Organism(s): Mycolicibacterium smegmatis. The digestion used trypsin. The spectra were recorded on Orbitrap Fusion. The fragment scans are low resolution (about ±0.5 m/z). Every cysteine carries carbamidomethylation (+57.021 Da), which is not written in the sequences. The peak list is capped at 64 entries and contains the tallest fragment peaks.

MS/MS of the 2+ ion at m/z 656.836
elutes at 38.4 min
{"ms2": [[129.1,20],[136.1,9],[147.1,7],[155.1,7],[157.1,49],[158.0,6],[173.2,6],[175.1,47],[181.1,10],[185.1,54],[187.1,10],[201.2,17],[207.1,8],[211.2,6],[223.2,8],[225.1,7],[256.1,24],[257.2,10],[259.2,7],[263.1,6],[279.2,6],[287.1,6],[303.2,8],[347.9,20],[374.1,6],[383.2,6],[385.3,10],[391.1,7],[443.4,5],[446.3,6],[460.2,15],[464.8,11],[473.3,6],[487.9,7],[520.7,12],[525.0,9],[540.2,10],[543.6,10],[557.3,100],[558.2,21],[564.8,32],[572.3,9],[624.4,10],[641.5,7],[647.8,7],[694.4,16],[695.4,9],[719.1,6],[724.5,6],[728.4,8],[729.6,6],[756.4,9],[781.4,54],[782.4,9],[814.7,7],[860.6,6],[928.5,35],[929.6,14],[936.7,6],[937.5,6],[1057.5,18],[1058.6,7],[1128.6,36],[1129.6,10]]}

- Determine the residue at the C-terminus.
  Arginine, i.e. R.

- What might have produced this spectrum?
  ALAEFSHPGLDR [near certain, 99%]

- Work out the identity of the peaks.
  175.1	y1+
460.2	y4+
557.3	y5+
694.4	y6+
347.9	y6++
781.4	y7+
928.5	y8+
464.8	y8++
1057.5	y9+
1128.6	y10+
564.8	y10++
185.1	b2+
256.1	b3+
385.3	b4+
756.4	b7+
540.2	y5-NH3+
728.4	a7+
157.1	a2+ or y1-H2O+
647.8	p-H2O++
558.2	y5+ isotope
695.4	y6+ isotope
782.4	y7+ isotope
929.6	y8+ isotope
1058.6	y9+ isotope
1129.6	y10+ isotope

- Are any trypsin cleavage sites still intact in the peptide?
  No site was missed.

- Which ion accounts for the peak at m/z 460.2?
  Ion: y4+. m/z: 460.2. Corresponds to the last 4 residues (GLDR), charge 1+.

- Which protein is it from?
  Aminotransferase class-III (MSMEG_5211, A0R2R8), residues 159 to 170.

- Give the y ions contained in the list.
  y1, y4, y5, y6, y7, y8, y9 and y10.